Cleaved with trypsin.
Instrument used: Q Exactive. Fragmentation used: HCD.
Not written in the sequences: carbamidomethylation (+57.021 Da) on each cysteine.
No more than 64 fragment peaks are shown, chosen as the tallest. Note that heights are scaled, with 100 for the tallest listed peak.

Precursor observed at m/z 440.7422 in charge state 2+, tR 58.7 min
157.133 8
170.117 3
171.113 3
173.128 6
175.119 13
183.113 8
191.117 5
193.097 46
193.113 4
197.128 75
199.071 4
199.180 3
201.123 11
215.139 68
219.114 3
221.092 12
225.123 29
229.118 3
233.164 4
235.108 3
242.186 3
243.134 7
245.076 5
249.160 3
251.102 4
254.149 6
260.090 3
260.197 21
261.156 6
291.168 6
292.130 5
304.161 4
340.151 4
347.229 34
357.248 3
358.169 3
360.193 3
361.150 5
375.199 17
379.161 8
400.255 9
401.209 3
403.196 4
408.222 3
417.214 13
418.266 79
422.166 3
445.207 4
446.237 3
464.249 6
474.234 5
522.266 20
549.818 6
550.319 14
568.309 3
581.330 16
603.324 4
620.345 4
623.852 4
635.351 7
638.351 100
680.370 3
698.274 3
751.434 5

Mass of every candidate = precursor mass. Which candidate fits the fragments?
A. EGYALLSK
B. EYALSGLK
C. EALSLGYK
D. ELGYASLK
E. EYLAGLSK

The answer is D, ELGYASLK.

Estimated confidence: firm
Marked peaks: internal LG 171.113 | internal GY-CO 193.097 | y4-NH3^2+ 201.123 | a2 215.139 | internal GY 221.092 | b2-H2O 225.123 | internal YA 235.108 | y2-H2O 242.186 | b2 243.134 | y2 260.197 | y5^2+ 291.168 | internal GYA 292.130 | y3 347.229 | internal GYAS 379.161 | y4-H2O 400.255 | y4 418.266 | b4-H2O 445.207 | y5 581.330 | y6-H2O 620.345 | y6 638.351 | y7 751.434